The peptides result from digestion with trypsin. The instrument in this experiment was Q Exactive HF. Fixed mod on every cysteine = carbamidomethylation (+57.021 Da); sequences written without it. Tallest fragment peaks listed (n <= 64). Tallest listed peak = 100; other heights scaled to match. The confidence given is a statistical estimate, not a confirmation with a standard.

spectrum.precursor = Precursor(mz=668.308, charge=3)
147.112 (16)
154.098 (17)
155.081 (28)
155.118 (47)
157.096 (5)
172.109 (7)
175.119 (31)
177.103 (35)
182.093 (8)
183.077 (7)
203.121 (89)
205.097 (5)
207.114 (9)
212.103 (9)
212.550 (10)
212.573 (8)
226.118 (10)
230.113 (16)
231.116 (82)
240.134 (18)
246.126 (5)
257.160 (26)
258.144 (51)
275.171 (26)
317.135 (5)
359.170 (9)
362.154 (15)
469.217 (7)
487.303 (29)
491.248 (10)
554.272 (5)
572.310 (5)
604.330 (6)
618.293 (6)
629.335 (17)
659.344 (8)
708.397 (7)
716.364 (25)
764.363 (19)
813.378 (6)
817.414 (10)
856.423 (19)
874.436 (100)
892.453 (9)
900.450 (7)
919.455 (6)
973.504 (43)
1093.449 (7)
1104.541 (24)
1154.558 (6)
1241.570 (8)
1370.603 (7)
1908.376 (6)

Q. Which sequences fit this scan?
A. QAGFTQESFDKCLTDQK
Probability correct: 99%

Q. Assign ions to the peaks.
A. 874.436 = y7-H2O+, 258.144 = y2-NH3+, 275.171 = y2+, 257.160 = y2-H2O+, 764.363 = y6+, 147.112 = y1+, 491.248 = y4+, 892.453 = y7+, 182.093 = b2-H2O+, 1241.570 = y10+, 1093.449 = b10-H2O+, 172.109 = a2+, 1370.603 = y11+, 183.077 = b2-NH3+, 604.330 = y5+, 1154.558 = y9+, 246.126 = y4++